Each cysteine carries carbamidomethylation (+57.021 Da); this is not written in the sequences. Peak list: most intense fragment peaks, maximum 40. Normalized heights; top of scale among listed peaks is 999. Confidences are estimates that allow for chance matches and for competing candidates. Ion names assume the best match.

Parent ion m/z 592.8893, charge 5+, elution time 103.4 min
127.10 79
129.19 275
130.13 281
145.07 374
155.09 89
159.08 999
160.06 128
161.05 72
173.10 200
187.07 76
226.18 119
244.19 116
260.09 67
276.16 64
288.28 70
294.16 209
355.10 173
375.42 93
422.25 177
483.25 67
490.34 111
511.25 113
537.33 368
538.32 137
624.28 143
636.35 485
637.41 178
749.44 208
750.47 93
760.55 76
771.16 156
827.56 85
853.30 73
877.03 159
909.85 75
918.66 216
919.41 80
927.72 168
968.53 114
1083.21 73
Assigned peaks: y1-NH3 at 130.13; a2 at 145.07; b2-H2O at 155.09; imm. W at 159.08; b2 at 173.10; b3 at 260.09; y2-H2O at 276.16; y2 at 294.16; y6++ at 375.42; y3 at 422.25; y4 at 537.33; y4 M+1 at 538.32; y5 at 636.35; y5 M+1 at 637.41; y6 at 749.44; y6 M+1 at 750.47; y12++ at 760.55; b9 at 853.30; y15++ at 968.53; y18++ at 1083.21
Candidate: ATSGDNHLGGDDWDDRIVTWLVDKFK
Posterior probability: 0.90
Formula: C131H194N36O43 | Monoisotopic mass: 2959.4100 Da | Precursor error: +0.0 ppm | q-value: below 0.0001 | From protein: Chaperone protein DnaK (dnaK, A0QQC8) | Organism: Mycolicibacterium smegmatis | Observed mass: 2959.410 Da

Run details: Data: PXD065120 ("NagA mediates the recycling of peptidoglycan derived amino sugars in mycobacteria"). This one is from Mycolicibacterium smegmatis. Conditions of this sample: material: whole cells; medium: Middlebrook 7H9; time: mid-exponential phase (OD600 0.8); genotype: nagA deletion mutant. Protease: trypsin. The instrument in this experiment was Orbitrap Fusion. Fragment m/z values are accurate only to about 0.5.